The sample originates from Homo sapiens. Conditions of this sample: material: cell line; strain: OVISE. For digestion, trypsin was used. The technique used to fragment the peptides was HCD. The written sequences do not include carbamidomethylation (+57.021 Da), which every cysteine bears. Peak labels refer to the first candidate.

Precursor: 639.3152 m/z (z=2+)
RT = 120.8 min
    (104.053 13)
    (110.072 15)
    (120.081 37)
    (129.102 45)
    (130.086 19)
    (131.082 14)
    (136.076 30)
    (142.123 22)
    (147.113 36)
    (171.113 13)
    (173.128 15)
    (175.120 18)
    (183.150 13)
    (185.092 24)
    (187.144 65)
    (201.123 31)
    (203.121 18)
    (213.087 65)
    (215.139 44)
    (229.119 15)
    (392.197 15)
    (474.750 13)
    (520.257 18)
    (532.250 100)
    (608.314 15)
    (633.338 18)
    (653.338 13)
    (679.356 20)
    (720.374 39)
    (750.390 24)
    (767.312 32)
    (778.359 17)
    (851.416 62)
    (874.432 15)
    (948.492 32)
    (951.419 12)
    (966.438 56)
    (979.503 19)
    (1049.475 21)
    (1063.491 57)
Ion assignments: y1 +K = 147.113, y3 +NM = 392.197, y4 +Q = 520.257, y5 +L = 633.338, y6 +S = 720.374, y7 +M = 851.416, y8 +D = 966.438, y9 +P = 1063.491, y9++ = 532.250, b2 +IT = 215.139, y1-H2O = 129.102, y1-NH3 = 130.086, a2 = 187.144, int. SL-CO = 173.128, int. PD-CO = 185.092, int. SL = 201.123, int. PD = 213.087, Imm-M = 104.053
Peptide: ITPDMSLQNMK (0.99)
Formula: C53H92N14O18S2
Calculated mass: 1276.6155 Da
Precursor mass error: +0.2 ppm
Matched intensity: 63%
Bond coverage: 8 of 10
Observed mass: 1276.616 Da